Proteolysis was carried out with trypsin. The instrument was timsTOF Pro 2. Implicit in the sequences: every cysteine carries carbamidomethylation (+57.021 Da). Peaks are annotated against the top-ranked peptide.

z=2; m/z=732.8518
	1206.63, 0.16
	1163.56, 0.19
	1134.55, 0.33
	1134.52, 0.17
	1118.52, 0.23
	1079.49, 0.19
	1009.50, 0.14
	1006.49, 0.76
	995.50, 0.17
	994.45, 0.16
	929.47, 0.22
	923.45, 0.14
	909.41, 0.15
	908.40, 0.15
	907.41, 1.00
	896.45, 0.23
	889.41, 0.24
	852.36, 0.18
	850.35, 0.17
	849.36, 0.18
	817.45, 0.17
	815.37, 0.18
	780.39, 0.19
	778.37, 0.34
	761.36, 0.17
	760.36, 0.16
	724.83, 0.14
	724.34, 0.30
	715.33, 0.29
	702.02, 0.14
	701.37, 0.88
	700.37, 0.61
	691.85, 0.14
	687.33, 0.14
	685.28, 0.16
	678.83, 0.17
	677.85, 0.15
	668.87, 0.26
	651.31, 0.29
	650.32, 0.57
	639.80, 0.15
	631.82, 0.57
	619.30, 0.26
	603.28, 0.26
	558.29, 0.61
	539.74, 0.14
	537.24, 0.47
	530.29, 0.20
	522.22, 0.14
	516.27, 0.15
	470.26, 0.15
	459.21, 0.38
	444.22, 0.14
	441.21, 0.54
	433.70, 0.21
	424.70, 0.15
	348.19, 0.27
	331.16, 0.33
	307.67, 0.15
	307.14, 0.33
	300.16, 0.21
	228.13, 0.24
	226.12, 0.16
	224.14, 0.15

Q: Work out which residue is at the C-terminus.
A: It is lysine (K).

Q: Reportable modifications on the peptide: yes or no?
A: The answer is no.

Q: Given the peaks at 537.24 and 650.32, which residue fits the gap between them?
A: The interval measures 113.08 and matches leucine or isoleucine (L/I), residue mass 113.08.

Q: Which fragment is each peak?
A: 228.13 int(QV) | 307.14 y2 | 331.16 b3 | 441.21 b4-18 | 459.21 b4 | 470.26 int(VEQL) | 530.29 a5 | 537.24 y4 | 558.29 b5 | 631.82 y10^2 | 650.32 y5 | 687.33 b6 | 724.34 parent-17^2 | 760.36 y6-18 | 761.36 y6-17 | 778.37 y6 | 815.37 b7 | 889.41 y7-18 | 907.41 y7 | 1006.49 y8 | 1134.55 y9

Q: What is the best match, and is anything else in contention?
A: SDKQVEQLTECK (99%)

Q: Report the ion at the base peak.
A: m/z: 907.41 | Ion: y7 | Description: the last 7 residues (EQLTECK), charge 1+

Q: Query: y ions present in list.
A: y2, y4, y5, y6, y7, y8, y9 and y10.

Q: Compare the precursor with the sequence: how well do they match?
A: Theoretical m/z 732.8536; mass error -2.4 ppm.